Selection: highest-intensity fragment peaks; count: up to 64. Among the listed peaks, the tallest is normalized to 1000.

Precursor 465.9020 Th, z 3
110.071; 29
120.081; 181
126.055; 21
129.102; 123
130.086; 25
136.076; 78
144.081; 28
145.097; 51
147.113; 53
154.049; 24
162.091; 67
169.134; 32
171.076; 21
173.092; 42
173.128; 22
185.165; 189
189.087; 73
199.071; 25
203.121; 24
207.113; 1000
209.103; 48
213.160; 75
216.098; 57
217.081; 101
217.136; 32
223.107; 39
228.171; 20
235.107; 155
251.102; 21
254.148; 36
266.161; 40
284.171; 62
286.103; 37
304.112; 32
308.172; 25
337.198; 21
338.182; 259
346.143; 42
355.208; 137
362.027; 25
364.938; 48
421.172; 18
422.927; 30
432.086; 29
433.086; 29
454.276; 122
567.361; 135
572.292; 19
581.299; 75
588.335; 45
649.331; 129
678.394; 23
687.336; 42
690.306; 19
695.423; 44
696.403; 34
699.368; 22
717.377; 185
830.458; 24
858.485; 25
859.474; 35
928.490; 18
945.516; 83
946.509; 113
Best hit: SFSQ(+0.98)SYQLVAHK
How sure: 0.80
Runners-up: SFSQSYQ(+0.98)LVAHK [0.20]
Source protein: Zinc finger protein 544 (ZNF544, Q6NX49)
Protein's organism: Homo sapiens
Peak assignments, assuming the first: 207.113 (a2) | 338.182 (y3-NH3) | 185.165 (int. LV-CO) | 120.081 (imm(F)) | 235.107 (b2) | 355.208 (y3) | 567.361 (y5) | 129.102 (y1-H2O) | 454.276 (y4) | 217.081 (int. SQ(+0.98)) | 945.516 (y8) | 136.076 (imm(Y)) | 213.160 (int. LV) | 581.299 (y10^2) | 189.087 (int. SQ(+0.98)-CO) | 284.171 (y2) | 147.113 (y1) | 209.103 (int. AH) | 695.423 (y6) | 266.161 (y2-H2O) | 223.107 (int. SY-CO) | 286.103 (int. SQ(+0.98)S-H2O) | 304.112 (int. SQ(+0.98)S) | 110.071 (imm(H)) | 130.086 (y1-NH3) | 858.485 (y7) | 199.071 (int. SQ(+0.98)-H2O) | 308.172 (int. VAH) | 678.394 (y6-NH3) | 337.198 (y3-H2O) | 251.102 (int. SY) | 572.292 (y10-H2O^2) | 928.490 (y8-NH3)

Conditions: Taxonomy: Homo sapiens. Digestion enzyme: trypsin. Dissociation method: HCD.